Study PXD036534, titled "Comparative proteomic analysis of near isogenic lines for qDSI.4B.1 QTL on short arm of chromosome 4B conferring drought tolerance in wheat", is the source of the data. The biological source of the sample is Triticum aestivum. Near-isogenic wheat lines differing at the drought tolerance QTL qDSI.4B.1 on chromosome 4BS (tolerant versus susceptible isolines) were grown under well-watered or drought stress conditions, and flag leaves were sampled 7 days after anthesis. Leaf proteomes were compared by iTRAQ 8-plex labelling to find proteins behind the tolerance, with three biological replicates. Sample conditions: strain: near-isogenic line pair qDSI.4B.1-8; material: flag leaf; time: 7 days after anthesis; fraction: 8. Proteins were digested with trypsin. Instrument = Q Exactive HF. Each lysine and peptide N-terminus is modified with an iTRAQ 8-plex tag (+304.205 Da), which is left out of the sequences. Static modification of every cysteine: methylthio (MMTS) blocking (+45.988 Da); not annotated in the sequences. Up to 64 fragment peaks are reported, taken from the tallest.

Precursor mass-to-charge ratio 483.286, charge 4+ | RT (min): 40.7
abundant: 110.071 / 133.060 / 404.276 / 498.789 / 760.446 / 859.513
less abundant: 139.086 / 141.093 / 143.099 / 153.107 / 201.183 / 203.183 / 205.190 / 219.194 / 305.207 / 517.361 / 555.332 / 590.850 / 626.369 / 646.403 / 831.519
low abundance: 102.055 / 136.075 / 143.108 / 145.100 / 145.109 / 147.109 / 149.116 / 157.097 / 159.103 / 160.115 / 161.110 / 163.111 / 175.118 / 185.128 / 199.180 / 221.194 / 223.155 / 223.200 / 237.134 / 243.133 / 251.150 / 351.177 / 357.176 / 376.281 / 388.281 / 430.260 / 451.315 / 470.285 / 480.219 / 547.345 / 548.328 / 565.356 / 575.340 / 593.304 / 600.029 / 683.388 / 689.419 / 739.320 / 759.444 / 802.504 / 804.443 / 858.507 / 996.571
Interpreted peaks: 102.055 imm(E), 110.071 imm(H), 133.060 y1, 185.128 internal IA, 223.155 internal HI-CO, 237.134 internal VH, 243.133 internal LE, 251.150 internal HI, 351.177 internal NVH, 357.176 internal LEN, 376.281 a1, 404.276 b1, 480.219 internal ENVH, 498.789 b6++, 517.361 b2, 547.345 y2-H2O, 548.328 y2-NH3, 555.332 b7++, 565.356 y2, 590.850 b8++, 600.029 b11+++, 626.369 b9++, 646.403 b3, 683.388 b10++, 689.419 internal AANK, 760.446 b4, 804.443 y5-NH3, 831.519 a5, 859.513 b5, 996.571 b6
Proposed sequence: VLENVHIAANKN (99%)
Formula: C71[13C]14H144N24[15N]2O24; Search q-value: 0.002; Observed mass: 1929.115 Da; Cleavage: one end was not made by the enzyme; Stretches of unproven order: none